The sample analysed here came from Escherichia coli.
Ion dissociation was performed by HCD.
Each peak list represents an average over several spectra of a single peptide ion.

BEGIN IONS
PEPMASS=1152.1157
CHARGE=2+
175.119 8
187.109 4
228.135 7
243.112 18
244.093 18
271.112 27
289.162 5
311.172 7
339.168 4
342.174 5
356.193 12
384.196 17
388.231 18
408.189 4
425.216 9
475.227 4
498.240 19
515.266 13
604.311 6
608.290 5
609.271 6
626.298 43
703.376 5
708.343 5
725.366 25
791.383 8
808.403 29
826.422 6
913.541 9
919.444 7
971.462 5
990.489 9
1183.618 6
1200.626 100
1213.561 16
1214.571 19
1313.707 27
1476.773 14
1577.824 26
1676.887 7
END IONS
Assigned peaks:
- 1577.824: y14+
- 243.112: internal-NQ
- 388.231: y3+
- 1476.773: y13+
- 356.193: internal-INQ
- 175.119: y1+
- 1676.887: y15+
- 228.135: internal-IN
- 919.444: y8+
- 1183.618: b10-NH3+
- 604.311: y5+
- 342.174: internal-NQV
- 703.376: y6+
- 289.162: y2+
Best match: (pam)-TVINQVTYLPIASEVTDVNR (very high, 99%)
Modifications: propionamide on the N-terminus; Monoisotopic mass: 2302.2169 Da; Matched intensity: 25%; Protein match: Periplasmic oligopeptide-binding protein OppA (oppA, P23843); Residues: 242-261; Taxon: Escherichia coli; Order not shown by the fragments: T1-Q5, Y8-A12, S13-E14, T16-D17